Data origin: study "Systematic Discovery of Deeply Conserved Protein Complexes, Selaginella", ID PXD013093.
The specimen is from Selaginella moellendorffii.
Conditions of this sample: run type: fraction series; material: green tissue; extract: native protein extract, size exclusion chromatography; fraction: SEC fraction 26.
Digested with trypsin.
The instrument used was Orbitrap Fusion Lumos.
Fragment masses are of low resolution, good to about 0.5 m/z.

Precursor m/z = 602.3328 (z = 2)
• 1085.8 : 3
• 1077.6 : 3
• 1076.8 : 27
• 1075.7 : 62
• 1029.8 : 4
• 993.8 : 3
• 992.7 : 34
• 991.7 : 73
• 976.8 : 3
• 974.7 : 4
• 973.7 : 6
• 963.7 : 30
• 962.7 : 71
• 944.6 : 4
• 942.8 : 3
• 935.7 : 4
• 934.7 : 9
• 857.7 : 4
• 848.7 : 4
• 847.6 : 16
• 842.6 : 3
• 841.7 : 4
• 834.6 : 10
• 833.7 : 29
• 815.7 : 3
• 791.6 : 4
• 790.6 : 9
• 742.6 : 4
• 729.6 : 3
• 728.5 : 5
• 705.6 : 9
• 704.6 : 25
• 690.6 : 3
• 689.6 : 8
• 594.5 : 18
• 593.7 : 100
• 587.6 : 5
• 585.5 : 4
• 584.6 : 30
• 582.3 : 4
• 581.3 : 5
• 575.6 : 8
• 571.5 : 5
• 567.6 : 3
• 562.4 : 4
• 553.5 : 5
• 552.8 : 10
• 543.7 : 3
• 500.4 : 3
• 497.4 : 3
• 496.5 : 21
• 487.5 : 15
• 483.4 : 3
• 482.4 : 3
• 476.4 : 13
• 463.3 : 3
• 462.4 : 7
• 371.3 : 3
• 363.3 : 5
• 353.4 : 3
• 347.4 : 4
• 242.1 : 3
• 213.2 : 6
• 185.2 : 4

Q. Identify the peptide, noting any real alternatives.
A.
#1 KLEEVELTSR, firm

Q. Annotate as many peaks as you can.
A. b3-H2O 353.4 | y3 363.3 | b3 371.3 | y4 476.4 | b4-H2O 482.4 | b4 500.4 | a5 571.5 | y5-H2O 587.6 | precursor-H2O++ 593.7 | y6 704.6 | y6 13C 705.6 | b6 728.5 | b6 13C 729.6 | y7 833.7 | y7 13C 834.6 | b7 841.7 | b7 13C 842.6 | b8 942.8 | y8-H2O 944.6 | y8 962.7 | y8 13C 963.7 | b9 1029.8 | y9 1075.7 | y9 13C 1076.8